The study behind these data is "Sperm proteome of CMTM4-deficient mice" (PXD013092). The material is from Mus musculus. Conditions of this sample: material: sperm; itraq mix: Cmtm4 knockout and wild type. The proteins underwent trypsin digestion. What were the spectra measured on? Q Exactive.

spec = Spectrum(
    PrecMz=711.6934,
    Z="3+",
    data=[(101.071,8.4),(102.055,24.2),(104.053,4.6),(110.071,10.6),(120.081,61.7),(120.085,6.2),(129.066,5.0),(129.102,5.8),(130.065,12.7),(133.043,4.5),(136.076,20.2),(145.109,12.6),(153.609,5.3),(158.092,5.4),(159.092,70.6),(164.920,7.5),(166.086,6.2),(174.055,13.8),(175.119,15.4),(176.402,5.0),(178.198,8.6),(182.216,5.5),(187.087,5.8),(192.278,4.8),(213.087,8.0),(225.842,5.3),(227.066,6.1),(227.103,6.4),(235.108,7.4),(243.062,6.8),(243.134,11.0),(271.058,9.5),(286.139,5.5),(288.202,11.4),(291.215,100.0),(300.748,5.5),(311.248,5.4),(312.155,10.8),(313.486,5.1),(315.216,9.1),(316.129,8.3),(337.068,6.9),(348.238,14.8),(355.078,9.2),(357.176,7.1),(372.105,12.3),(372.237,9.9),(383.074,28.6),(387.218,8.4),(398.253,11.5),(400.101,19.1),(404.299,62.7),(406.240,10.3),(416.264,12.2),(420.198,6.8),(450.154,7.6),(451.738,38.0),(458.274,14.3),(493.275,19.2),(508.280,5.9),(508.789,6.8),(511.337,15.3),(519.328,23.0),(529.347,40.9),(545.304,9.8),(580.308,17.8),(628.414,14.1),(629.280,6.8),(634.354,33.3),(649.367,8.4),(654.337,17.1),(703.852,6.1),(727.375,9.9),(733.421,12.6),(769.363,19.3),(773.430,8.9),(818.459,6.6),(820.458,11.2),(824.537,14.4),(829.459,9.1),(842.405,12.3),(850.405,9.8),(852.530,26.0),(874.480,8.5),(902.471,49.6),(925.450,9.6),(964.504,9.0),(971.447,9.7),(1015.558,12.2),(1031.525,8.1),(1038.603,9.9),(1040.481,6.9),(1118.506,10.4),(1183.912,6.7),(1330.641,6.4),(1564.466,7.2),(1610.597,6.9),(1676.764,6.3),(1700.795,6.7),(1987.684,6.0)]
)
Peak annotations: {"y1": 291.215, "y2": 406.240, "y3": 493.275, "y4": 580.308, "y5": 727.375, "y6": 842.405, "y7": 971.447, "y8": 1118.506, "b5": 773.430, "b5²⁺": 387.218, "b6": 902.471, "b6²⁺": 451.738, "b7": 1015.558, "b7²⁺": 508.280, "b10²⁺": 703.852, "a6": 874.480, "Imm-E": 102.055, "Imm-F": 120.081, "whole tag": 145.109}
Best hit: [iTRAQ4plex]-RTEIEEIFEDFSSDK[iTRAQ4plex]
Certainty: very strong, 99%
Modifications: an iTRAQ 4-plex tag on the N-terminus and an iTRAQ 4-plex tag on K15
Formula: C88[13C]6H145N21[15N]2O33
Theoretical neutral mass: 2132.0517 Da
Error: +3.1 ppm
Share of listed intensity explained: 31%
Bond coverage: 10 of 14
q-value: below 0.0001
Protein match: 1-phosphatidylinositol 4,5-bisphosphate phosphodiesterase delta-4 (Plcd4, Q8K3R3)
Location: 205-219
Organism: Mus musculus
Measured neutral mass: 2132.058 Da
Order not shown by the fragments: R1-E5